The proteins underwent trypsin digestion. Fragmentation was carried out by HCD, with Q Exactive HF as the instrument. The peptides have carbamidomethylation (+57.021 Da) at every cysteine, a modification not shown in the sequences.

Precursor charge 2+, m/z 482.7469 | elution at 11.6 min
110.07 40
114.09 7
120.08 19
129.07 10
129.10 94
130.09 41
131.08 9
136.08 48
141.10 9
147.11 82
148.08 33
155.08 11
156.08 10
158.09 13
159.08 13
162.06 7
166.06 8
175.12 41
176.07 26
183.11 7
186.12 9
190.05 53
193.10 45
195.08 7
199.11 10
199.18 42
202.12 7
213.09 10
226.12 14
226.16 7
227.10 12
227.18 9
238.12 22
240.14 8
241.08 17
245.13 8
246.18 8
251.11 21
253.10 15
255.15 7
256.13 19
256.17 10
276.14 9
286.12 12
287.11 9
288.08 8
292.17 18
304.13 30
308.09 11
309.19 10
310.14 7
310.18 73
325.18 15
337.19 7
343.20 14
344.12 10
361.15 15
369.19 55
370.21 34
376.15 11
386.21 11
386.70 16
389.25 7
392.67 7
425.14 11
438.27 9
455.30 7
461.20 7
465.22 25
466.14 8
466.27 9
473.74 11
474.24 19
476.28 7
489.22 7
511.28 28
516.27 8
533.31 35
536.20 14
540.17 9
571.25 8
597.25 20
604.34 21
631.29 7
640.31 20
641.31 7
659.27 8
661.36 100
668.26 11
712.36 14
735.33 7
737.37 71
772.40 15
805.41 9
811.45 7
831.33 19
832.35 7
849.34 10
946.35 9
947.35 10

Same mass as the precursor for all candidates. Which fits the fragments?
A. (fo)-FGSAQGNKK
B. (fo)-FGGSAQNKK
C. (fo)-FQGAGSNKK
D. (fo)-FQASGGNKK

C ((fo)-FQGAGSNKK). Match counts for b and y ions: 3 for A, 3 for B, 10 for C and 5 for D.

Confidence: 90%
Peak annotations: 147.11 (y1); 389.25 (y3); 476.28 (y4); 533.31 (y5); 604.34 (y6); 661.36 (y7); 176.07 (b1); 304.13 (b2); 361.15 (b3); 489.22 (b5); 129.10 (y1-H2O); 130.09 (y1-NH3); 772.40 (y8-NH3); 386.21 (y8-H2O^2); 386.70 (y8-NH3^2); 286.12 (b2-H2O); 287.11 (b2-NH3); 344.12 (b3-NH3); 148.08 (a1); 276.14 (a2); 473.74 (parent-H2O^2); 474.24 (parent-NH3^2); 120.08 (immonium F)